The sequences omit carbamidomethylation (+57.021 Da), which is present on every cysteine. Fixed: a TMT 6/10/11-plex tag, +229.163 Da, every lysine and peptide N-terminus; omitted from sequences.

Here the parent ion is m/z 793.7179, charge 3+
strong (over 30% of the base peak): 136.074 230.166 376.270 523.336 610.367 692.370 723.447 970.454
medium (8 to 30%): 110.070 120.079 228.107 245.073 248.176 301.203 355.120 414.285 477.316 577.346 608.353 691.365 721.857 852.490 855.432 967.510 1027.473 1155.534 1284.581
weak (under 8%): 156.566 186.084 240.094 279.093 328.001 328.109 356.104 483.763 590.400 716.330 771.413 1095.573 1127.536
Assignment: ALYDYDGQEQDELSFK
Match confidence: confident
PTMs: only the fixed ones | Calculated monoisotopic mass: 2378.1684 Da | Explained intensity: 83% | Bonds covered: 15 of 15 | Species: Mus musculus | Stretches of unproven order: none
Ions assigned: {"692.370": "b4", "610.367": "y3", "970.454": "b6", "723.447": "y4", "376.270": "y1", "230.166": "intact tag", "136.074": "imm(Y)", "523.336": "y2", "414.285": "b2", "577.346": "b3", "1027.473": "b7", "855.432": "b5", "967.510": "y6", "120.079": "imm(F)", "1155.534": "b8", "301.203": "b1", "852.490": "y5", "1284.581": "b9", "245.073": "DE internal", "186.084": "GQ internal", "1095.573": "y7", "279.093": "YD internal", "1127.536": "a8"}

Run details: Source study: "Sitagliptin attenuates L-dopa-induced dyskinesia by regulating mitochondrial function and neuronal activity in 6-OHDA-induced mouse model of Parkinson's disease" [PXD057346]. The specimen is from Mus musculus. Sample conditions: run type: fraction series; material: striatum; mixed conditions: vehicle + L-dopa and sitagliptin + L-dopa; fraction: fraction 07. Proteins were cut into peptides with trypsin. Mass spectrometer Orbitrap Exploris 240, fragmentation HCD.